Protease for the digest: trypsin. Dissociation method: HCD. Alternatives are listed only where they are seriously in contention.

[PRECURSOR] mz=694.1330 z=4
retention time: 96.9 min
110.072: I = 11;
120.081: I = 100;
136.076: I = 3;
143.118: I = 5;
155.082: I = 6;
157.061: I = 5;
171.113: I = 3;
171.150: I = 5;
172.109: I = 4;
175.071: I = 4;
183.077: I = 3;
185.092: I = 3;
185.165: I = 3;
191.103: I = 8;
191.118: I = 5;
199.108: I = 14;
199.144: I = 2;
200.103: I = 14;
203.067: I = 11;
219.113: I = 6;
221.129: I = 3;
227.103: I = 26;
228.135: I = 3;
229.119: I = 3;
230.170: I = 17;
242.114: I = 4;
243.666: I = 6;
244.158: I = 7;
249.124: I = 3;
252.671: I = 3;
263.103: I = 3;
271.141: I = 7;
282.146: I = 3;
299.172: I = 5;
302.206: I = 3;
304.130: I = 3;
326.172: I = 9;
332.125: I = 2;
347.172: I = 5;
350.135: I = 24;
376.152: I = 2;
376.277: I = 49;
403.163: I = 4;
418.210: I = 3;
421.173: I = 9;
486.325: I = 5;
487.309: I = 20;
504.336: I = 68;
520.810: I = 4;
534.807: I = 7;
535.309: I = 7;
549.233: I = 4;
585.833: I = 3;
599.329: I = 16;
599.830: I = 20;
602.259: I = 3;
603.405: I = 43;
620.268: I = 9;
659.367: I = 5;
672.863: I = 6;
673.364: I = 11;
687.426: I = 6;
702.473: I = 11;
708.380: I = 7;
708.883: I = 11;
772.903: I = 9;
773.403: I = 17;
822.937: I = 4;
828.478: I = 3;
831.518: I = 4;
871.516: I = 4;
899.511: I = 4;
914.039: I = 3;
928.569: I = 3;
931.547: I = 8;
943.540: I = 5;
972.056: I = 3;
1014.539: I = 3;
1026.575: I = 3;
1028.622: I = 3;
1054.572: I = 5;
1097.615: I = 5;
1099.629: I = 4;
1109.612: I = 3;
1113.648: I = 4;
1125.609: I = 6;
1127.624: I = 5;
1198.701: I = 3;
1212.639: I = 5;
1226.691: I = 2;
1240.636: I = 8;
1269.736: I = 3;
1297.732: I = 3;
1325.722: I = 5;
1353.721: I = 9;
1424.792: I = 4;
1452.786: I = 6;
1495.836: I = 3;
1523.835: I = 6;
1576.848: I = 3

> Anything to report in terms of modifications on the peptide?
Yes, the peptide carries a TMT 6/10/11-plex tag on K24.

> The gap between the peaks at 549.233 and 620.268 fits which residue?
The distance between the peaks is 71.035, which fits the residue mass of alanine (A), 71.037.

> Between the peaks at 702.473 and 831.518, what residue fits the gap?
Measured gap 129.045 versus residue mass 129.043: a match to glutamate (E).

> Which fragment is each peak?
{"120.081": "imm F", "143.118": "internal AV-CO", "155.082": "internal GP", "171.113": "internal AV", "171.150": "internal VV-CO", "172.109": "internal AQ-CO", "175.071": "a2", "185.092": "internal PS", "191.118": "internal FA-CO", "199.108": "internal PE-CO", "199.144": "internal VV", "200.103": "internal AQ", "203.067": "b2", "219.113": "internal FA", "227.103": "internal PE", "228.135": "internal VQ", "229.119": "internal ID", "230.170": "tag ion", "242.114": "internal GPS", "244.158": "y2-NH3 2+", "252.671": "y2 2+", "263.103": "internal DF", "271.141": "internal AQA", "282.146": "internal PSP", "299.172": "internal QAV", "302.206": "y3 2+", "326.172": "internal PEV", "332.125": "b3-H2O", "347.172": "internal FAQ", "350.135": "b3", "376.277": "y1", "403.163": "b4-H2O", "418.210": "internal FAQA", "421.173": "b4", "486.325": "y2-H2O", "487.309": "y2-NH3", "504.336": "y2", "549.233": "b5", "602.259": "b6-H2O", "603.405": "y3", "620.268": "b6", "702.473": "y4", "831.518": "y5", "914.039": "y15 2+", "928.569": "y6"}

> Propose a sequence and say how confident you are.
SDFAQAVIDAGLRFIGPSPEVVQK(tmt) (confidence 99%)

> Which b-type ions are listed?
b2, b3, b4, b5 and b6.

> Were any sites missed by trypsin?
1 (after R13).

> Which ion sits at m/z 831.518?
The ion observed at m/z 831.518 is y5. It represents the last 5 residues (EVVQK), charge 1+.